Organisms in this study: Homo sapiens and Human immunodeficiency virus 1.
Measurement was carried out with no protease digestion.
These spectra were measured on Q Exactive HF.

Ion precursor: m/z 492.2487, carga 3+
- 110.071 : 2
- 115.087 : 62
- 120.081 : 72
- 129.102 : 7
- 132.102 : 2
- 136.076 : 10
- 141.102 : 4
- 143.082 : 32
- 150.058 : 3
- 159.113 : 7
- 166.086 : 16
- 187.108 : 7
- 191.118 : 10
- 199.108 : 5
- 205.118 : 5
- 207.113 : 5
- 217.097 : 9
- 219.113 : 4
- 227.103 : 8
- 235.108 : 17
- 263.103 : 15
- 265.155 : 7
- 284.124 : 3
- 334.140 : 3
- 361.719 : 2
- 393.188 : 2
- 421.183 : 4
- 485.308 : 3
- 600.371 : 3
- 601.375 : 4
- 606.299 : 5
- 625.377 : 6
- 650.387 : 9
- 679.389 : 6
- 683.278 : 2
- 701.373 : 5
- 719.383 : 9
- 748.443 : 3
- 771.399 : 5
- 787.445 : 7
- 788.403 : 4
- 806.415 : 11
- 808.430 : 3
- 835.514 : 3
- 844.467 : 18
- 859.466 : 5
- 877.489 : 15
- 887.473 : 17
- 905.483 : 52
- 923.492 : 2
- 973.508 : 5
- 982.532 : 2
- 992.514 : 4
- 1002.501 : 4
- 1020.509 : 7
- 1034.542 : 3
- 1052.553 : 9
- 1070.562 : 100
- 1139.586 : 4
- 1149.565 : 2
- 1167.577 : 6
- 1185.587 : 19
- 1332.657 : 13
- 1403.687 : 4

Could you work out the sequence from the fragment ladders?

With m/z 492.2487 and charge 3+, the precursor has a neutral mass of 1473.724 Da.

From the C-terminus, the y series, with water plus one proton (19.018) as its origin:
y1 166.086: +147.068 = F
y2 265.155: +99.069 = V
y? 650.387: +385.232 = residues left unassigned
y? 787.445: +137.058 = H
y? 844.467: +57.022 = G
y? 973.508: +129.041 = E
y? 1070.562: +97.054 = P
y? 1185.587: +115.025 = D
y? 1332.657: +147.070 = F
y? 1403.687: +71.030 = A
Taking the last y ion from MH+ leaves 71.04 = A

These singly charged ions give only part of the sequence: AAFDPEGH(385.232 Da)VF.

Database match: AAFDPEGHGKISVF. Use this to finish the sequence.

385.232: GKIS, 385.233 by calculation
Its calculated mass is 1473.725 Da, and the precursor gives 1473.724.

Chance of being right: 0.99
Peak identities:
110.071,imm H
115.087,a2+
120.081,imm F
143.082,b2+
159.113,internal SV-CO
166.086,y1+
187.108,internal SV
191.118,internal AF-CO
199.108,internal PE-CO
219.113,internal AF
227.103,internal PE
235.108,internal FD-CO
263.103,internal FD
265.155,y2+
284.124,internal PEG
334.140,internal AFD
421.183,internal PEGH
606.299,internal PEGHGK
650.387,y6+
787.445,y7+
844.467,y8+
973.508,y9+
1052.553,y10-H2O+
1070.562,y10+
1167.577,y11-H2O+
1185.587,y11+
1332.657,y12+
1403.687,y13+